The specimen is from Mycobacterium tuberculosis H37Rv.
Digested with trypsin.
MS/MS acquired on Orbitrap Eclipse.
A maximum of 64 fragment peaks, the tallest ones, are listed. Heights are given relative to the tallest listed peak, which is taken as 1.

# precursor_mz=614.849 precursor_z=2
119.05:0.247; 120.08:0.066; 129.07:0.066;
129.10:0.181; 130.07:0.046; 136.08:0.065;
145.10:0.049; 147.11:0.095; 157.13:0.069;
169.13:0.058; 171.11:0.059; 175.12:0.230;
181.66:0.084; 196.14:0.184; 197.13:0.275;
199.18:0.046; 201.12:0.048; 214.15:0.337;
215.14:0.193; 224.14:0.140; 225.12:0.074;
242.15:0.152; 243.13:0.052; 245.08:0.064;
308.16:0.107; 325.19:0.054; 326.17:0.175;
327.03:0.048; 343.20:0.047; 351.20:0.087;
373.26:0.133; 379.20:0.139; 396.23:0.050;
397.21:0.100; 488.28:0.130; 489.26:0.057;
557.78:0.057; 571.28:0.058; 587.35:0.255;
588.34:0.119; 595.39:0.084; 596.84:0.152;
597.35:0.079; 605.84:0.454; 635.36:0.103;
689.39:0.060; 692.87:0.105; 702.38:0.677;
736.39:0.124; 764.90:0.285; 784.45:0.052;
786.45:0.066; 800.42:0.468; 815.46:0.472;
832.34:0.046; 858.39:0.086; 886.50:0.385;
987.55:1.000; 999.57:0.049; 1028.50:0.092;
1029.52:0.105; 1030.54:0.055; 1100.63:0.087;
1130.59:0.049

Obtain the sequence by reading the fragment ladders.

Precursor: m/z 614.849; charge: 2+; neutral mass: 1227.683 Da.

y series, C-terminal end first, starting from the mass of water plus a proton (19.018):
y1 175.12: +156.10 = R
y3 373.26: +198.14 = a gap consistent with V + V
y4 488.28: +115.02 = D
y5 587.35: +99.07 = V
y6 702.38: +115.03 = D
y7 815.46: +113.08 = L/I
y8 886.50: +71.04 = A
y9 987.55: +101.05 = T
y10 1100.63: +113.08 = L/I
From the final y ion to the full peptide (MH+): 128.06 = Q

Stepping through the b ions from the N-terminus, beginning from a proton (1.007):
b2 242.15: +241.14 = maybe L/I + Q; order not shown
b3 343.20: +101.05 = T

Together the steps give QLTALDVD{198.14}R, with each open stretch written as its mass. L = Leu or Ile.

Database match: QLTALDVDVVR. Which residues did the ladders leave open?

VV weighs 198.137, for the gap of 198.14.
Total: 1227.682 Da calculated, 1227.683 Da from the precursor.

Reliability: firm, 99%
Identified fragments:
m/z 175.12: y1
m/z 197.13: int. LT-H2O
m/z 214.15: a2
m/z 215.14: int. LT
m/z 224.14: b2-H2O
m/z 225.12: b2-NH3
m/z 242.15: b2
m/z 325.19: b3-H2O
m/z 326.17: b3-NH3
m/z 343.20: b3
m/z 373.26: y3
m/z 396.23: b4-H2O
m/z 397.21: b4-NH3
m/z 488.28: y4
m/z 587.35: y5
m/z 605.84: precursor-H2O++
m/z 702.38: y6
m/z 815.46: y7
m/z 886.50: y8
m/z 987.55: y9
m/z 1100.63: y10